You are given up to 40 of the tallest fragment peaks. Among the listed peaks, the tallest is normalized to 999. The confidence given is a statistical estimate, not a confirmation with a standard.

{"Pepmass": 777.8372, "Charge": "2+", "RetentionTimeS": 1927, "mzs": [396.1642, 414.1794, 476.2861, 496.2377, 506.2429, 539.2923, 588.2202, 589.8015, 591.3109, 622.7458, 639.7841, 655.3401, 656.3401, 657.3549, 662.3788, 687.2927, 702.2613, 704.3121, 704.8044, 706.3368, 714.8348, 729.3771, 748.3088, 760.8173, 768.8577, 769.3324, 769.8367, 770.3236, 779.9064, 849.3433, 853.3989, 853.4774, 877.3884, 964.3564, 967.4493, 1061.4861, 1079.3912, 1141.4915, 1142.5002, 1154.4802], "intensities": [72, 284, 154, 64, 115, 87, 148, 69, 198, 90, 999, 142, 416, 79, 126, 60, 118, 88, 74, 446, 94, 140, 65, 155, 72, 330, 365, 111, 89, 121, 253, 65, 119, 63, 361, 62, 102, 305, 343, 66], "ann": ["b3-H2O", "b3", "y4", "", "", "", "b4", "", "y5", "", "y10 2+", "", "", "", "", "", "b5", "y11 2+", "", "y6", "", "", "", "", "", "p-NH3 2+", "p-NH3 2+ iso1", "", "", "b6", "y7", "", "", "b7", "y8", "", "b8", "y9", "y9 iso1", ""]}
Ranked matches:
1. FEHC[Propionamide]NFN[Deamidated]DVTTR | 99%
PTMs: propionamide on C4 and deamidation on N7
Elemental formula: C66H95N19O23S
Matched intensity: 67%
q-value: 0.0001
Protein match: CD59 glycoprotein (CD59, P13987)
Protein's organism: Homo sapiens
Order not shown by the fragments: V9-R12

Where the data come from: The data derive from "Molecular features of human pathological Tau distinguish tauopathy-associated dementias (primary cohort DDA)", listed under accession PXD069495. The biological material was derived from Homo sapiens. Cortex homogenised, sarkosyl-insoluble fraction isolated by ultracentrifugation, FASP trypsin digestion with acrylamide alkylation, C18 desalting; nanoElute C18 90 min gradient on timsTOF Pro in DDA-PASEF mode. Sample details: material: cerebral cortex; clinical group: chronic traumatic encephalopathy; extract: sarkosyl-insoluble fraction. Proteins were cut into peptides with trypsin. Data acquired on timsTOF Pro.